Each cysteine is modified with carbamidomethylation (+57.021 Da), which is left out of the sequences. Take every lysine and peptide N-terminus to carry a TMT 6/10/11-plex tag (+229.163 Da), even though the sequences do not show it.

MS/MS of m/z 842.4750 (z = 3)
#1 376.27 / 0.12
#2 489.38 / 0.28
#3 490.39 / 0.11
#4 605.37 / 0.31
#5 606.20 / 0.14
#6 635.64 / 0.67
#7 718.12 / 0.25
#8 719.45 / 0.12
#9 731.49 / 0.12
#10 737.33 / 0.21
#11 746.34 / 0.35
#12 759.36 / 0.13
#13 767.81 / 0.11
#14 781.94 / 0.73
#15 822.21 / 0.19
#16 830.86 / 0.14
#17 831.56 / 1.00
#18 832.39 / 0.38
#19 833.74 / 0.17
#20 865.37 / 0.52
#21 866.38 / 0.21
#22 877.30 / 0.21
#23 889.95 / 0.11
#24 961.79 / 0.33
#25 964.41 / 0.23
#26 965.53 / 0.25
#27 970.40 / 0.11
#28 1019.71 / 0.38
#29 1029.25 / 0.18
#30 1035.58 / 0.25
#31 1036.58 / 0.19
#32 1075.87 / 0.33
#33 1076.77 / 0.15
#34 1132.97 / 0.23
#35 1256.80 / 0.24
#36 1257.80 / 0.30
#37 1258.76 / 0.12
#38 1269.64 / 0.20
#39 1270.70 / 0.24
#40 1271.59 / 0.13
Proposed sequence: FIDLIPTNLPHAVTCDIK
Estimated confidence: 0.99
Close rivals: none
Theoretical neutral mass: 2524.4129 Da; Precursor error: -3.9 ppm; Explained intensity: 65%; Cleavages seen: 9 of 17; Residues whose order the peaks leave open: F1-D3, P6-L9, P10-H11, T14-C15
Assigned peaks:
* 831.56 = b5
* 781.94 = b12^2
* 635.64 = y9^2
* 865.37 = y5
* 832.39 = b5 13C
* 746.34 = b11^2
* 1075.87 = b17^2
* 961.79 = b15^2
* 605.37 = b3
* 489.38 = y2
* 1035.58 = y7
* 1256.80 = b9
* 964.41 = y6
* 866.38 = y5 13C
* 1269.64 = y9
* 822.21 = b13-H2O^2
* 1036.58 = y7 13C
* 830.86 = b13^2
* 606.20 = b3 13C
* 376.27 = y1

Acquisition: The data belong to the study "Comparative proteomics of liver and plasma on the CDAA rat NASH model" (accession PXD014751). Sample origin: Rattus norvegicus. The sample: strain: Han Wistar (RjHan:WI); time: 12 weeks on diet; diet: CDAA and CSAA animals mixed in one TMT plex. Proteins were cut into peptides with trypsin. Spectra were recorded on Orbitrap Fusion Lumos using CID fragmentation. Expect fragment mass errors of up to 0.5 m/z.